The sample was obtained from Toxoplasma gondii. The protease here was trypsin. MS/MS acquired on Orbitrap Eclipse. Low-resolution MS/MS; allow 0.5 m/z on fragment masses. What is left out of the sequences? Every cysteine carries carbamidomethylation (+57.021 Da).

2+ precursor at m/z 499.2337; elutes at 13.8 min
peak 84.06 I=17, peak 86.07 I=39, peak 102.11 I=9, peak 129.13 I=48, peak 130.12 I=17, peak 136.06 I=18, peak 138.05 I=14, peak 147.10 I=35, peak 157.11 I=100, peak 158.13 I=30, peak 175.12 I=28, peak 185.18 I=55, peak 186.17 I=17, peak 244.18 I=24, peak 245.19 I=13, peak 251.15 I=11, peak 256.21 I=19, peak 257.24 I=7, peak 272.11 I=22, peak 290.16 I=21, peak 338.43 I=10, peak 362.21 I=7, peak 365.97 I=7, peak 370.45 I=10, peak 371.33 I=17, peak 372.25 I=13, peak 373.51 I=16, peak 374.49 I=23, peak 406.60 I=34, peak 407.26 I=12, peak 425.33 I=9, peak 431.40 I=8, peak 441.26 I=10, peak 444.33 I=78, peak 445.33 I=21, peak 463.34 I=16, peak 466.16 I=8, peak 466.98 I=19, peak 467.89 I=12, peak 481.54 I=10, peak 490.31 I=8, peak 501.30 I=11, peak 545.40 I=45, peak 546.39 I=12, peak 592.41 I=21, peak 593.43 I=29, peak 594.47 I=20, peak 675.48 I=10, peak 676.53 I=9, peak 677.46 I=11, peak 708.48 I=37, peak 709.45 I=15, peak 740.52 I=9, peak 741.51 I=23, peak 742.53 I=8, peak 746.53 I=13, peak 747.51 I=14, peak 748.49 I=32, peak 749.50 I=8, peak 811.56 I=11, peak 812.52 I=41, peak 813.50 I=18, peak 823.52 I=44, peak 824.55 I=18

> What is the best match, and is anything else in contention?
SSDYTPTAR
Match confidence: 0.99

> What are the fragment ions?
imm. Y at 136.06; a2 at 147.10; b2-H2O or y1-H2O at 157.11; b2 or y1 at 175.12; b3-H2O at 272.11; b3 at 290.16; y4 at 444.33; y4 isotope at 445.33; precursor-H2O²⁺ at 490.31; y5 at 545.40; y5 isotope at 546.39; y6 at 708.48; y6 isotope at 709.45; y7 at 823.52; y7 isotope at 824.55

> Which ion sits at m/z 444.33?
The peak at m/z 444.33 is the ion y4, which here means the last 4 residues (PTAR), charge 1+.

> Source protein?
Holocytochrome c-type synthase (TGME49_293390, A0A125YRJ4), residues 319 to 327.